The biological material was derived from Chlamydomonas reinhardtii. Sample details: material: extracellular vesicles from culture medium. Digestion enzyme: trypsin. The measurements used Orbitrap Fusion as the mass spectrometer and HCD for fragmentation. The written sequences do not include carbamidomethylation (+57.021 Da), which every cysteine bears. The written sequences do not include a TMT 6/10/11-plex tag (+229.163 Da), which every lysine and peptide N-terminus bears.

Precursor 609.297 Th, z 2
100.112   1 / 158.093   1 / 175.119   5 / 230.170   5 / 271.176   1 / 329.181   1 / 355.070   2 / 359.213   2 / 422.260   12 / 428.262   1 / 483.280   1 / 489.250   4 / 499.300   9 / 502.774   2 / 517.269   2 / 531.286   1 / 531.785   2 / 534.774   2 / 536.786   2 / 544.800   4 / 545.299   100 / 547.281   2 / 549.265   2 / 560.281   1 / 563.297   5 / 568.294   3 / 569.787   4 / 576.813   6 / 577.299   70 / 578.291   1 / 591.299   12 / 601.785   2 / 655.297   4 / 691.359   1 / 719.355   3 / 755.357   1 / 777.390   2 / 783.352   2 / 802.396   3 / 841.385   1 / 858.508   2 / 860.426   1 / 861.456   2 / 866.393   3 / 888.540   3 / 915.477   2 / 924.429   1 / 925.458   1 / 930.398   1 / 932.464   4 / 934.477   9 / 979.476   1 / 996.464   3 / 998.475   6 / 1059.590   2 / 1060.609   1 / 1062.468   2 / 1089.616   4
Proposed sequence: M[Oxidation]YDQM[Oxidation]IR
Probability correct: 90%
Lower-ranked matches: nothing close
PTMs: oxidation on M1 and oxidation on M5
Calculated monoisotopic mass: 1216.5783 Da
Share of listed intensity explained: 38%
Neutral mass: 1216.579 Da
Order taken from the database: Y2-D3
Marked peaks:
  158.093 y1-NH3+
  175.119 y1+
  230.170 tag ion
  271.176 y2-NH3+
  499.300 y4-CH4SO+
  563.297 y4+
  577.299 precursor-CH4SO++
  591.299 b3-CH4SO+
  655.297 b3+
  719.355 b4-CH4SO+
  755.357 a4+
  777.390 y6-CH4SO+
  783.352 b4+
  841.385 y6+
  866.393 b5-CH4SO+
  930.398 b5+
  979.476 b6-CH4SO+